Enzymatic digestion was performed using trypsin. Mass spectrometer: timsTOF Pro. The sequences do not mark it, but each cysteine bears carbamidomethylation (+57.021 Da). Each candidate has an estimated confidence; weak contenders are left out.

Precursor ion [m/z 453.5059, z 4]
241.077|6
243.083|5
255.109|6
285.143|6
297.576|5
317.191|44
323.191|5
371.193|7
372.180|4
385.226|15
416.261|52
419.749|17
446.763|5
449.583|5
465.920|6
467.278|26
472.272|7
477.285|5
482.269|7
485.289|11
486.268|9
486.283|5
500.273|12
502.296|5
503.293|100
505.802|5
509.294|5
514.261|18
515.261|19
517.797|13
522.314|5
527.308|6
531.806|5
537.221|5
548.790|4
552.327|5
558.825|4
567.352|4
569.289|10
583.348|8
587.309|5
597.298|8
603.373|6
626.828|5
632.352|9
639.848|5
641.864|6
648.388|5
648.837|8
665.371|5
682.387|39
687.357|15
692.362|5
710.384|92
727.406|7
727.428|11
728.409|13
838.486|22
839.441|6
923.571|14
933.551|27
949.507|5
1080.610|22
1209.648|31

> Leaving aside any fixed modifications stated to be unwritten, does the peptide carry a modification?
No, none to report.

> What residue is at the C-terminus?
It is arginine (R).

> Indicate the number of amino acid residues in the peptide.
The peptide is 16 residues long.

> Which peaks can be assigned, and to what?
ion	m/z
y3	317.191
y4	416.261
y5	503.293
b3	385.226
b4	514.261
b6	710.384
b7	838.486
b7++	419.749
b9	1080.610
b10	1209.648
b12+++	465.920
y5-H2O	485.289
y5-NH3	486.268
b6-H2O	692.362
b8-H2O	933.551
b8-H2O++	467.278
b9-H2O++	531.806
a6	682.387
REPV internal	482.269
KLEE internal	500.273
PVKLE internal	567.352

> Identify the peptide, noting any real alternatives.
LDREPVKLEEVSVAAR
Match confidence: almost certain, 99%
Alternative assignments: none close

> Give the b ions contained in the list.
b3, b4, b6, b7, b9, b10 and b12.

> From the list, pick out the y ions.
y3, y4 and y5.

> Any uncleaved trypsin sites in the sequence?
The enzyme failed to cut after R3 and K7, giving a count of 2.

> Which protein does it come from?
Ribokinase (rbsK, A0A0H3C8D6), residues 191 to 206.